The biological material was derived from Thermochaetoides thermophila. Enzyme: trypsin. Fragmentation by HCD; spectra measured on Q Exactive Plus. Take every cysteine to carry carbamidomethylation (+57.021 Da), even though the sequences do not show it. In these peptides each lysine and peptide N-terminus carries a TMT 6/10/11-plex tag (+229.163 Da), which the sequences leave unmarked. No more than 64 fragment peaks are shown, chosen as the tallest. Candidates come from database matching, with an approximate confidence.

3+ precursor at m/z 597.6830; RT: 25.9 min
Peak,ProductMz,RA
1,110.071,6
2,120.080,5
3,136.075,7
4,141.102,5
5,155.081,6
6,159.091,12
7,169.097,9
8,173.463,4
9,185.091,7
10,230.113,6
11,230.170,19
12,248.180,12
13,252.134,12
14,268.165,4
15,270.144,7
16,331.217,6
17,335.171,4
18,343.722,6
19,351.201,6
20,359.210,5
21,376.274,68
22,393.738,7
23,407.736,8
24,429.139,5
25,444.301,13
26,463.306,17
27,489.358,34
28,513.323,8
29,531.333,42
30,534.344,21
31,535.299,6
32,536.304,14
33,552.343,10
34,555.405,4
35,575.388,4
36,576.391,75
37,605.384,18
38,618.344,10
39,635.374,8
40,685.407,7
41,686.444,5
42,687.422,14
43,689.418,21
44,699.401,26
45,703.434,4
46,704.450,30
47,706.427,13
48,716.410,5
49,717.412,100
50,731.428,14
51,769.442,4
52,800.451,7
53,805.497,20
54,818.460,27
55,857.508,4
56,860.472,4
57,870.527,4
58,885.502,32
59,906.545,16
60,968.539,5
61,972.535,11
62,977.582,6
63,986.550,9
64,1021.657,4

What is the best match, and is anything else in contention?
TISWPATTQSLK, confident, 99%

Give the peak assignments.
int PA-CO 141.102 | imm. W 159.091 | int PA 169.097 | int TQ 230.113 | cleaved tag 230.170 | int PAT-H2O 252.134 | int PAT 270.144 | b1 331.217 | y4-H2O++ 343.722 | y1 376.274 | b2 444.301 | y2 489.358 | b3-H2O 513.323 | b3 531.333 | y3 576.391 | y4-H2O 686.444 | y4-NH3 687.422 | a4 689.418 | b4-H2O 699.401 | y4 704.450 | b4 717.412 | y5 805.497 | a6 857.508 | b6 885.502 | y6 906.545 | b7-H2O 968.539 | y7 977.582 | b7 986.550

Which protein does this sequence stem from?
Phosphatidate cytidylyltransferase, mitochondrial (CTHT_0036640, G0S7K5, Chaetomium thermophilum), residues 472 to 483.